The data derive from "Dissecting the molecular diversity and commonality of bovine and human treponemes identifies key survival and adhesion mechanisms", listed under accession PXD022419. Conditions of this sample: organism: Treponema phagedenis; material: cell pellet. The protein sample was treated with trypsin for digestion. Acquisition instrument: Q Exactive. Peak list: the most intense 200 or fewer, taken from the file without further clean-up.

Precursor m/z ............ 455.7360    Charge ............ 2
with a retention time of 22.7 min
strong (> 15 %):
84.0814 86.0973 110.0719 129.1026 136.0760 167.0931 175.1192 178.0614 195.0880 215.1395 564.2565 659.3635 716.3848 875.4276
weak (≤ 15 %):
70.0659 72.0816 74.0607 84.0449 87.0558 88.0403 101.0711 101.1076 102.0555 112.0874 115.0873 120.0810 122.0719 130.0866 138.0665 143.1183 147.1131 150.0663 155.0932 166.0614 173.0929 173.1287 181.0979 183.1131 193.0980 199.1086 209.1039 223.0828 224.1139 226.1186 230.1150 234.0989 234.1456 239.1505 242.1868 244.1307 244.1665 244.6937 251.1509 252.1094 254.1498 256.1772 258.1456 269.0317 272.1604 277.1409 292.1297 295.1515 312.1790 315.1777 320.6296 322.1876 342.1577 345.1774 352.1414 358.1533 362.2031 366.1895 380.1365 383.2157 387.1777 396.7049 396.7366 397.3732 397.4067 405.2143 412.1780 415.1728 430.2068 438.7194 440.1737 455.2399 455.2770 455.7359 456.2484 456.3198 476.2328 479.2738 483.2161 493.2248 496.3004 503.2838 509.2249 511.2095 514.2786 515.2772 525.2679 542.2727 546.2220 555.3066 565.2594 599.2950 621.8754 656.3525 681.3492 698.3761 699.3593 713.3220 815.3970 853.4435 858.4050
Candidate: GHGYLAHR (99%)
PTMs: none | Elemental formula: C40H59N15O10 | Monoisotopic mass: 909.4569 Da | Intensity explained: 49% | Backbone bonds with an ion: 7 of 7 | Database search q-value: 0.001 | From protein: Polyribonucleotide nucleotidyltransferase (pnp, A0A0B7H0R7) | Order not fixed by the main ion series: none
Interpreted peaks:
* 716.3848 = y6
* 195.0880 = b2
* 167.0931 = a2
* 175.1192 = y1
* 110.0719 = imm(H)
* 86.0973 = imm(L/I)
* 659.3635 = y5
* 136.0760 = imm(Y)
* 252.1094 = b3
* 496.3004 = y4
* 853.4435 = y7
* 383.2157 = y3
* 699.3593 = y6-NH3
* 295.1515 = y2-NH3
* 312.1790 = y2
* 366.1895 = y3-NH3
* 209.1039 = internal AH
* 112.0874 = imm(R-NH3)
* 234.0989 = b3-H2O
* 387.1777 = a4
* 455.7359 = prec++
* 479.2738 = y4-NH3
* 322.1876 = internal LAH
* 599.2950 = b6
* 415.1728 = b4
* 405.2143 = internal GYLA
* 358.1533 = internal HGY
* 224.1139 = a3